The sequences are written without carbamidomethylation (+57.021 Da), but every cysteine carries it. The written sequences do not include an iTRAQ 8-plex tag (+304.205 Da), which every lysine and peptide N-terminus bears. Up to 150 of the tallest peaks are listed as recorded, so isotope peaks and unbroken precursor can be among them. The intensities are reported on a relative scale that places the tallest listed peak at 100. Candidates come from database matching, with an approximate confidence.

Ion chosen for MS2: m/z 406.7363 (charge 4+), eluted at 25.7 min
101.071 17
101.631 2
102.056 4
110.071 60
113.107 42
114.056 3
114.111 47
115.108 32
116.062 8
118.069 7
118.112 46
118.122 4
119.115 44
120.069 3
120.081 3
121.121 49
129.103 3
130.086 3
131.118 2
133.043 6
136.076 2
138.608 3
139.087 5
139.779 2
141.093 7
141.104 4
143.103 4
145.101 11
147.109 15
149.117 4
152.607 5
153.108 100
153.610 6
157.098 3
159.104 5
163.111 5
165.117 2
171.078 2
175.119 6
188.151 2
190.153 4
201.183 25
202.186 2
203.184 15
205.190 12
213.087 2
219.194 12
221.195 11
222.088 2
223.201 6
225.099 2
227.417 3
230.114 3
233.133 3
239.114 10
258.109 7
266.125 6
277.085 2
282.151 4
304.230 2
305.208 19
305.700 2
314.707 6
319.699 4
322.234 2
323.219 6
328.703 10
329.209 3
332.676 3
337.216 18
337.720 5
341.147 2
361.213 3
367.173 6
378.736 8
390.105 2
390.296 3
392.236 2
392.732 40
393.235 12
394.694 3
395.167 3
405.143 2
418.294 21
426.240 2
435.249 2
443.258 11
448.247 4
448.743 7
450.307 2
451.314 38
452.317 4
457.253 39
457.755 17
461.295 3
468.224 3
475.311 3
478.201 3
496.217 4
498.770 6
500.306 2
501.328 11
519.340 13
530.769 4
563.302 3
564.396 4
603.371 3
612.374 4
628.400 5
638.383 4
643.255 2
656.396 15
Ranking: {"ITHQEM[+15.9949]IK": "almost certain, 99%"}
Elemental formula: C57[13C]14H122N18[15N]2O20S
Calculated monoisotopic mass: 1622.9275 Da
Mass error: -7.0 ppm
Explained intensity: 56%
Backbone bonds with an ion: 7 of 7
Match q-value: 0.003
Neutral mass: 1622.916 Da
Residues the ladder does not order: none
Fragment assignments: 110.071 = immonium H | 121.121 = reporter | 114.111 = reporter | 118.112 = reporter | 119.115 = reporter | 113.107 = reporter | 392.732 = b4++ | 457.253 = b5++ | 451.314 = y1 | 115.108 = reporter | 418.294 = b1 | 305.208 = cleaved tag | 101.071 = immonium Q | 457.755 = b5++ isotope | 656.396 = b3 | 519.340 = b2 | 393.235 = b4++ isotope | 501.328 = b2-H2O | 328.703 = b3++ | 448.743 = b5-NH3++ | 628.400 = a3 | 452.317 = y1 isotope | 102.056 = immonium E | 530.769 = b6++ | 319.699 = b3-H2O++ | 564.396 = y2 | 448.247 = b5-H2O++ | 118.122 = reporter | 638.383 = b3-H2O | 395.167 = int HQE | 390.296 = a1 | 405.143 = int QEM[+15.9949]

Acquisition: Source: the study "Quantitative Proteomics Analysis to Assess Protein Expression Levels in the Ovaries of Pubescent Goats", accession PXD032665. Sample from Capra hircus. Sample details: strain: Anhui white goat; material: ovary; itraq mix: prepubertal and pubertal ovaries. Protein digestion was performed with trypsin. Spectra were acquired on Q Exactive HF.